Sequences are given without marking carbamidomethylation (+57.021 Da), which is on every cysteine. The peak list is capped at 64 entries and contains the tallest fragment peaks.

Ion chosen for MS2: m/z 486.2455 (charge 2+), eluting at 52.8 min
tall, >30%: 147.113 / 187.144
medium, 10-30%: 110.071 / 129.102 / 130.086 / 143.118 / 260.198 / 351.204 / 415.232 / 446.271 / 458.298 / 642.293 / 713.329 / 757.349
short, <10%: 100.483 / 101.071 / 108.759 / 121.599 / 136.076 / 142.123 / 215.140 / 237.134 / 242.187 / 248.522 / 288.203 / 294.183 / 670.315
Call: TLQYDGFK
Probability correct: 98%
PTMs: none
Formula: C45H66N10O14
Share of listed intensity explained: 56%
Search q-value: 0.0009
Protein: Uncharacterized protein C21orf140 (C21orf140, B9A014)
Organism: Homo sapiens
Precursor neutral mass: 970.476 Da
Fragment annotation:
* 147.11 = y1
* 294.18 = y2
* 351.20 = y3
* 757.35 = y6
* 215.14 = b2
* 129.10 = y1-H2O
* 130.09 = y1-NH3
* 187.14 = a2
* 101.07 = Q immonium
* 136.08 = Y immonium

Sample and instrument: Organism of origin: Homo sapiens. The sample: strain: OSU-CLL; material: cells; treatment: alkyne-tagged analog 19; time: 2 h; extract: click-chemistry biotin azide streptavidin pull-down, tryptic digest. The digestion used trypsin. Spectra were recorded on Orbitrap Fusion Lumos using HCD fragmentation.